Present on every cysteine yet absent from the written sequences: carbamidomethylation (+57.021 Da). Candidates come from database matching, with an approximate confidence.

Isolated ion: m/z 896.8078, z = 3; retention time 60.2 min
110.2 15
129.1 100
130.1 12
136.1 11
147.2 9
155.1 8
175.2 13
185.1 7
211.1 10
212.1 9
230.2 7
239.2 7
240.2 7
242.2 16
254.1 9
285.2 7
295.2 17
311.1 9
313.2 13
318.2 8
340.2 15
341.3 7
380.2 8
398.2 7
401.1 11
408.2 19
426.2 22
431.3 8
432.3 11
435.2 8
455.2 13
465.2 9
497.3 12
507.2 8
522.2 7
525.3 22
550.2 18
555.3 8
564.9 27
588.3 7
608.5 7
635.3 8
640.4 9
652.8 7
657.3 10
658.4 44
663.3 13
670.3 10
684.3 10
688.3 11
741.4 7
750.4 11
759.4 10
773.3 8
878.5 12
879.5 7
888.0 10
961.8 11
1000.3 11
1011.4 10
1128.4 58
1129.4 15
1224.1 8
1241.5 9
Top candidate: LKPGGTLVYATCSVLPEENRDQIK (90%)
Modified residues: only the fixed ones; Calculated monoisotopic mass: 2687.3953 Da; Precursor error: +2.3 ppm; Backbone bonds with an ion: 9 of 23; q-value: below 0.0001; Order not shown by the fragments: L1-K2, P3-L7, T11-V14, P16-E18, N19-I23
Interpreted peaks:
- 129.1: y1-H2O
- 136.1: immonium Y
- 147.2: y1
- 242.2: b2 or y2-H2O
- 311.1: a3
- 435.2: b5-H2O
- 465.2: b9++
- 564.9: y9++
- 773.3: y6
- 961.8: y16++
- 1000.3: b10
- 1011.4: y17++
- 1128.4: y9
- 1129.4: y9 13C
- 1224.1: y22++
- 1241.5: y10

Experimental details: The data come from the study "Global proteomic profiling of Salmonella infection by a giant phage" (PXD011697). This one is from Salmonella phage SPN3US. Recorded for this sample: material: cells; medium: M9CA medium with glucose. For digestion, trypsin was used. MS used: Orbitrap Fusion Lumos. Fragments were measured at unit resolution, so match them within 0.5 m/z.